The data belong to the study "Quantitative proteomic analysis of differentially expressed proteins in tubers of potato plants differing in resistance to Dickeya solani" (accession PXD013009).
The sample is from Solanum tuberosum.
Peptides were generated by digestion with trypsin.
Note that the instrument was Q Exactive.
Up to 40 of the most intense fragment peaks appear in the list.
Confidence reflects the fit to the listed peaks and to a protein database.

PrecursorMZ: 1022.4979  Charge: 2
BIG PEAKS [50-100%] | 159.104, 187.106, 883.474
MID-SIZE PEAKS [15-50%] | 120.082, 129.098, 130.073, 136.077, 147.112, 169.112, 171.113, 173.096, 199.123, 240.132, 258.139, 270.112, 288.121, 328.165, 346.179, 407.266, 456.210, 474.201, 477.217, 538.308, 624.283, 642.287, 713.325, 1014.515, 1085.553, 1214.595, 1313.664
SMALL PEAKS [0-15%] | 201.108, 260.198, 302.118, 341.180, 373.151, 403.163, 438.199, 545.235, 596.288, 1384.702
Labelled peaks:
y1 +K	147.112
y2 +I	260.198
y3 +F	407.266
y4 +M	538.308
y7 +PTF	883.474
y8 +M	1014.515
y9 +A	1085.553
y10 +E	1214.595
y11 +V	1313.664
y12 +A	1384.702
b2 +SV	187.106
b3-H2O	240.132
b4-H2O	341.180
b5-H2O	456.210
b6-H2O	642.287
b7-H2O	713.325
int VA	171.113
int ATD	288.121
int PTF-H2O	328.165
int PTF	346.179
int DWA	373.151
int TDW	403.163
int ATDW	474.201
int MPTF	477.217
int PTFMF	624.283
F immonium	120.082
Ranking:
1. SVATDWAVEAMPTFMFIK 0.99
PTMs: none | Precursor mass error: -1.6 ppm | Backbone bonds with an ion: 11 of 17 | Measured neutral mass: 2042.981 Da